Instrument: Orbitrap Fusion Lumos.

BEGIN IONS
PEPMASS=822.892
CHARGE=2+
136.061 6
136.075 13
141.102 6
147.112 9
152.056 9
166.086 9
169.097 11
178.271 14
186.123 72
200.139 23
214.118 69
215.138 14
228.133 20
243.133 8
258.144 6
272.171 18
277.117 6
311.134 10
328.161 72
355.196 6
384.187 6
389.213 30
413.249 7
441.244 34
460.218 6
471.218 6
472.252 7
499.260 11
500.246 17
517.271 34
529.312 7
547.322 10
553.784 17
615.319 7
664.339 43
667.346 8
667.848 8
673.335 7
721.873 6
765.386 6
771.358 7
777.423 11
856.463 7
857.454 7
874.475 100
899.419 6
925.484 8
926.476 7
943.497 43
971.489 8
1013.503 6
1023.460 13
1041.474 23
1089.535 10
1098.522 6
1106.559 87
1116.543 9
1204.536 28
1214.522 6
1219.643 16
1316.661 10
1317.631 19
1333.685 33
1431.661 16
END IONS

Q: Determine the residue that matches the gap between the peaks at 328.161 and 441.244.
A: The spacing comes out at 113.083. That corresponds to leucine or isoleucine (L/I), residue mass 113.084.

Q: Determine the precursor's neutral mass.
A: The value is 1643.769 Da, the product of (m/z − 1.00728) and 2.

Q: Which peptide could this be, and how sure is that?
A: NVNLYS[+79.9663]PLFQNQK, probability 0.99

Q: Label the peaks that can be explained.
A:
136.075,imm(Y)
147.112,y1
186.123,a2
200.139,internal NL-CO
214.118,b2
228.133,internal NL
258.144,y2-NH3
311.134,b3-NH3
328.161,b3
389.213,y3
413.249,a4
441.244,b4
472.252,y8-H3PO4^2
499.260,y4-H2O
500.246,y4-NH3
517.271,y4
553.784,y9-H3PO4^2
664.339,y5
667.346,y11-H3PO4^2
667.848,y11-H3PO4^2 M+1
673.335,b6-H3PO4
777.423,y6
857.454,y7-NH3
874.475,y7
943.497,y8-H3PO4
1023.460,y8-H2O
1041.474,y8
1106.559,y9-H3PO4
1204.536,y9
1219.643,y10-H3PO4
1317.631,y10
1333.685,y11-H3PO4
1431.661,y11

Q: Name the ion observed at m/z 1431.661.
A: You are looking at y11 at m/z 1431.661, which corresponds to the last 11 residues (NLYSPLFQNQK), charge 1+.

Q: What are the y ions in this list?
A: y1, y3, y4, y5, y6, y7, y8, y9, y10 and y11.